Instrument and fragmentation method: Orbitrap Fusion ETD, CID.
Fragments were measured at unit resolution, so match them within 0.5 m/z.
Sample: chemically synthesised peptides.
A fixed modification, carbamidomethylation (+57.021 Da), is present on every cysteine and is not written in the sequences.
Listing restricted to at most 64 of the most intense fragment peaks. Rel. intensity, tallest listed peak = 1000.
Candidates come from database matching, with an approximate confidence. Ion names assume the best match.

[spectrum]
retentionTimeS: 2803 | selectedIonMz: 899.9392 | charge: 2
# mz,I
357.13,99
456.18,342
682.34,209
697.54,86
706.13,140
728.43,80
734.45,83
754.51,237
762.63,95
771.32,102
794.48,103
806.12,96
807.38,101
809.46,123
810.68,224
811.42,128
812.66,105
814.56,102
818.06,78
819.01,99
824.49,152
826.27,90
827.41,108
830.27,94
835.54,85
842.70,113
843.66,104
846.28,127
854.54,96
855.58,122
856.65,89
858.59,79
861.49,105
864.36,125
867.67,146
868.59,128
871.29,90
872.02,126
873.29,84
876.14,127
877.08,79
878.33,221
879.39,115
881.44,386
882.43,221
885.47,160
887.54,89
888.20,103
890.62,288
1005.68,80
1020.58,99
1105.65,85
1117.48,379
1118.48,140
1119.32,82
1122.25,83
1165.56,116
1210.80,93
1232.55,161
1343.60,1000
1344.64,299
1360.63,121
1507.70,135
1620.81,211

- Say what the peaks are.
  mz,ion
1343.60,y11
1117.48,y9
456.18,b5
1344.64,y11 13C
1620.81,b15
682.34,b7
1232.55,b12
1118.48,y9 13C
1507.70,b14
809.46,y6
1360.63,b13
357.13,b4
1020.58,y8

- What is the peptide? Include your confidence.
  {"VAEGVPEPNPELQFIC": "99%"}